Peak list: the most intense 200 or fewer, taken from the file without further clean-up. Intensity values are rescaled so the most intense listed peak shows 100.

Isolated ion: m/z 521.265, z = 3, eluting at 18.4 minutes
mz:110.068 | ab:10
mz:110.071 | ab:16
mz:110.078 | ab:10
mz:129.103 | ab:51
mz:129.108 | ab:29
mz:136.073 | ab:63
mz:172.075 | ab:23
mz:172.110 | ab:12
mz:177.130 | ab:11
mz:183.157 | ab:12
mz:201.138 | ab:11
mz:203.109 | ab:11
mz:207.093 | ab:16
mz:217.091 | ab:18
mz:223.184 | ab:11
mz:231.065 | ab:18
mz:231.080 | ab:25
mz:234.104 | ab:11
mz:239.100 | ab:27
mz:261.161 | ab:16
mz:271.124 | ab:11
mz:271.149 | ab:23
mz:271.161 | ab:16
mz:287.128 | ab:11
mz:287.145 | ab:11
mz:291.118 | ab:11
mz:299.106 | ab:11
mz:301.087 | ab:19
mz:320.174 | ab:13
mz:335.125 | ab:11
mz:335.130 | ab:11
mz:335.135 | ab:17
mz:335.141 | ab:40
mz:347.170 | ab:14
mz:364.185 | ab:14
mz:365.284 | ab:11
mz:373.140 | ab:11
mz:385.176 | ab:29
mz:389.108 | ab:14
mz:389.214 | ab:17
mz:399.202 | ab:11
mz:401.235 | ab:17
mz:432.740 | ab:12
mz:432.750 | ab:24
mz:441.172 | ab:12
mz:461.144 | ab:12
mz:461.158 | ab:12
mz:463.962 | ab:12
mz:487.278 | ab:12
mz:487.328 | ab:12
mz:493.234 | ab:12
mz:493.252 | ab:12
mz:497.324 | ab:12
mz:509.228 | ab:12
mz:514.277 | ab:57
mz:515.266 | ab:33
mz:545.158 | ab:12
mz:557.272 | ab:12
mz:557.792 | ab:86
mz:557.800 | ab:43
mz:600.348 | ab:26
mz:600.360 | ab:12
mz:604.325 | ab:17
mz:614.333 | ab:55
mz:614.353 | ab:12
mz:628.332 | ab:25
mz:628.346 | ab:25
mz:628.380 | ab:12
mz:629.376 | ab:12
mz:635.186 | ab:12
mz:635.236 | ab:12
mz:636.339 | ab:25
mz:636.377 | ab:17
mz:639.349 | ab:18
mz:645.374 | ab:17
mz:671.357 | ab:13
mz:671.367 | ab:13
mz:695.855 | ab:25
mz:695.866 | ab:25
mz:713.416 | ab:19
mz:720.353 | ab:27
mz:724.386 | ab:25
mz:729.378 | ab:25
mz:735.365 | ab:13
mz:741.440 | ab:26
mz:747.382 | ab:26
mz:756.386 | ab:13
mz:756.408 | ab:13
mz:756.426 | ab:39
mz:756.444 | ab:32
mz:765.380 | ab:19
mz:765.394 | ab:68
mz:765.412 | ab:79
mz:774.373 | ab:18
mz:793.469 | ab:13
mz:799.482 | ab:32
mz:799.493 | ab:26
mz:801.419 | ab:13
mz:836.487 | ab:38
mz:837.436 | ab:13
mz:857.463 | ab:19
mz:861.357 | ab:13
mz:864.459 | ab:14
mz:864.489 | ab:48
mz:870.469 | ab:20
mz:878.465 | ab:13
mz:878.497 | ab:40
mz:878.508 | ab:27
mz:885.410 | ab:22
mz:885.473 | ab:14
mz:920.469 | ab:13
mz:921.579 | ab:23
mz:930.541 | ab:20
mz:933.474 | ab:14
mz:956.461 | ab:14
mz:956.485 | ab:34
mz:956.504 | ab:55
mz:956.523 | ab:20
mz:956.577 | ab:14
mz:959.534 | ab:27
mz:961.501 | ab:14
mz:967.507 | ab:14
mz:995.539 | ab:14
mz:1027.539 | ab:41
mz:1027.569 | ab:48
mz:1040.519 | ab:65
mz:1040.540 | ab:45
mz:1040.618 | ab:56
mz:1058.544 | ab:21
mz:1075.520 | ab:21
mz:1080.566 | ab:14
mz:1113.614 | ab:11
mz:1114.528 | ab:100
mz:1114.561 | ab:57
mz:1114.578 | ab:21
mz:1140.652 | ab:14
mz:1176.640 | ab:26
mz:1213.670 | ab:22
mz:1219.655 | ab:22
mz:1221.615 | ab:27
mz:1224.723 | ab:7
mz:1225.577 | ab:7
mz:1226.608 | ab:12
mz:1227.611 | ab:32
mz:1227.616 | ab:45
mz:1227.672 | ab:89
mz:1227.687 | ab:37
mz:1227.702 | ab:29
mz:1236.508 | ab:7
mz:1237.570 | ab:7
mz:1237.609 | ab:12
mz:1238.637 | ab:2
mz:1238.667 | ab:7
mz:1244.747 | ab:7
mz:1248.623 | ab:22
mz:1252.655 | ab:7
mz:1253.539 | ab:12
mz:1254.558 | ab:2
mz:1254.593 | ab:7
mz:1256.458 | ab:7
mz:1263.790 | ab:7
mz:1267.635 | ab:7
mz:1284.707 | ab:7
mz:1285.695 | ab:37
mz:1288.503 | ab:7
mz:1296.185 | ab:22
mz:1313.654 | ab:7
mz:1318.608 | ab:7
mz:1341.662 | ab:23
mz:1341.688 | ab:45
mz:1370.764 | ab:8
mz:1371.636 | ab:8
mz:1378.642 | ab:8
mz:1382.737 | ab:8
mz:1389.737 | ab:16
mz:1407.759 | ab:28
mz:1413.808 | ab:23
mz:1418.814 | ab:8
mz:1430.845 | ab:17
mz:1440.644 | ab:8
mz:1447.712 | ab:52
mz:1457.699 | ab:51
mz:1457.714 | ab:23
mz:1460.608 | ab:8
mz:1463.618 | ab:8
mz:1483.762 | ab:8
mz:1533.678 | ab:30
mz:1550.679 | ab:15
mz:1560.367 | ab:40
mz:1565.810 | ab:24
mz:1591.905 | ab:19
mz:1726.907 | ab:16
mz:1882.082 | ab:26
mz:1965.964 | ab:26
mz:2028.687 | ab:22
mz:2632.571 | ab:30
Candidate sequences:
#1 NGYISAAELRHVMT: 0.99
Calculated mass: 1560.7719 Da; Explained intensity: 18%; Bonds covered: 8 of 13; Source protein: Calmodulin-1 (CALM1, P0DP23); Residues: 98-111; Protein's organism: Homo sapiens; Neutral mass: 1560.773 Da; Order not fixed by the main ion series: L9-T14
Matched peaks: 756.43 -> y6 | 885.47 -> y7 | 956.50 -> y8 | 1027.54 -> y9 | 514.28 -> y9++ | 1114.56 -> y10 | 557.79 -> y10++ | 1227.67 -> y11 | 614.33 -> y11++ | 695.87 -> y12++ | 1447.71 -> y13 | 724.39 -> y13++ | 172.08 -> b2 | 335.14 -> b3 | 1058.54 -> b10-NH3 | 515.27 -> p-H2O+++ | 364.19 -> YIS internal | 110.07 -> imm H | 136.07 -> imm Y

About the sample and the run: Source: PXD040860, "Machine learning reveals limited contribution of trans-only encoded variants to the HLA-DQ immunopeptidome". The sample was obtained from Homo sapiens. Sample conditions: run type: fraction series; strain: IHW09013; material: HLA-homozygous B lymphoblastoid cells; medium: RPMI with 15% fetal bovine serum and sodium pyruvate; extract: HLA-DQ-bound peptides (SPVL3 antibody affinity eluate); fraction: RP-HPLC fraction 22. Keep in mind that nobody digested this sample with a protease before measuring it. For these measurements the instrument was TripleTOF 5600.